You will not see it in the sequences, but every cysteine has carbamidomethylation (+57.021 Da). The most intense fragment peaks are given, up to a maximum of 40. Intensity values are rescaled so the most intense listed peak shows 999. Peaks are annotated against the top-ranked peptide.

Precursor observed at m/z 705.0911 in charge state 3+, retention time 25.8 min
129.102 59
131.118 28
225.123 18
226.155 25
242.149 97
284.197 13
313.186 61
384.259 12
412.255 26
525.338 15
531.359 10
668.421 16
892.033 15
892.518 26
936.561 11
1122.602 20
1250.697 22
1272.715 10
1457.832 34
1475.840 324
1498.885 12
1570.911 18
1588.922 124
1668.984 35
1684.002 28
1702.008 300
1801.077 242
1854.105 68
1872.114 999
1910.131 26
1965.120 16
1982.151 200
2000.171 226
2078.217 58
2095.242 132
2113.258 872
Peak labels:
y17 1872.114
precursor 2113.258
y13 1475.840
y15 1702.008
y16 1801.077
y18 2000.171
y18-H2O 1982.151
y14 1588.922
b2 242.149
y17-H2O 1854.105
b3 313.186
y1-H2O 129.102
y13-H2O 1457.832
y15-H2O 1684.002
b17 1910.131
b4 412.255
internal PK 226.155
y11 1250.697
y10 1122.602
b2-NH3 225.123
y14-H2O 1570.911
y6 668.421
y16-H2O^2 892.033
b5 525.338
internal AVL 284.197
a4 384.259
y17^2 936.561
y5 531.359
Proposed peptides:
1. IQAVLLPKKTESHHKAKGK, confident
Modifications: none; Theoretical neutral mass: 2112.2531 Da; Precursor error: -0.8 ppm; Share of listed intensity explained: 92%; Cleavages seen: 11 of 18; Residues whose order the peaks leave open: P7-K8, T10-H13, K15-K17, G18-K19

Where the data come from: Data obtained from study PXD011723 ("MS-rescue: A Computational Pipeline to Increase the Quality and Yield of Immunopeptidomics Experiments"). Sampled organism(s): Homo sapiens. The sample: strain: Jurkat; material: cells; health: T-cell acute lymphoblastic leukemia; treatment: lysis with sodium deoxycholate; dose: 0.25% (w/v); extract: HLA class I immunoprecipitation (W6/32); fraction: pooled even fractions. These are peptides measured without any protease digest. Mass spectrometer used: Orbitrap Fusion Lumos.